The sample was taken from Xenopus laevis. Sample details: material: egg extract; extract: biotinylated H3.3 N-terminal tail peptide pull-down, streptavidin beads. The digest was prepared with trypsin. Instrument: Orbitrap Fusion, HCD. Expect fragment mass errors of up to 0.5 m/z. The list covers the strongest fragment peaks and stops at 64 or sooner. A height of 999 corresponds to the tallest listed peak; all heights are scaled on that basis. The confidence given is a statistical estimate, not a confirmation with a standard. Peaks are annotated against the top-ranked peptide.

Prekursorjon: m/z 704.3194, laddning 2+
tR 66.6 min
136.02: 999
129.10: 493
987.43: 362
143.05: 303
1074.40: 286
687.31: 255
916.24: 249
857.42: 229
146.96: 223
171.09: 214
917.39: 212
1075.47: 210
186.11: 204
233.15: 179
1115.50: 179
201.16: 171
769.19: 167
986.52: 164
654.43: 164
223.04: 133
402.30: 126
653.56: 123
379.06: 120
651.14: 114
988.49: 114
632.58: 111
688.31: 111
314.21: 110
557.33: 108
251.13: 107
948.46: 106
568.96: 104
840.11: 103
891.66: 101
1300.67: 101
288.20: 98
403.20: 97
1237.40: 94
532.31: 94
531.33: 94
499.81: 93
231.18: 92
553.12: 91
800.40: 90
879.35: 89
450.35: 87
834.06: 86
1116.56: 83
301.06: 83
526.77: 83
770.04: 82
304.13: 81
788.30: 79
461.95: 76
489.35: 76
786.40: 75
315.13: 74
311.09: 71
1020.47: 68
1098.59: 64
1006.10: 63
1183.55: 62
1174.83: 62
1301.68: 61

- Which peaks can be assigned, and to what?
  136.02 -> imm Y, 129.10 -> y1-H2O, 987.43 -> y9, 143.05 -> a2, 1074.40 -> y10, 916.24 -> y8, 857.42 -> b8, 146.96 -> y1, 171.09 -> b2, 1075.47 -> y10 isotope, 769.19 -> y7, 654.43 -> y6, 379.06 -> y3, 988.49 -> y9 isotope, 1237.40 -> y11, 450.35 -> y4, 770.04 -> y7 isotope

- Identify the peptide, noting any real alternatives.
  {"GLYSAFDCTATMK": "high"}

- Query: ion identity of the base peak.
  The identity of the m/z 136.02 peak is imm Y: the immonium ion of tyrosine.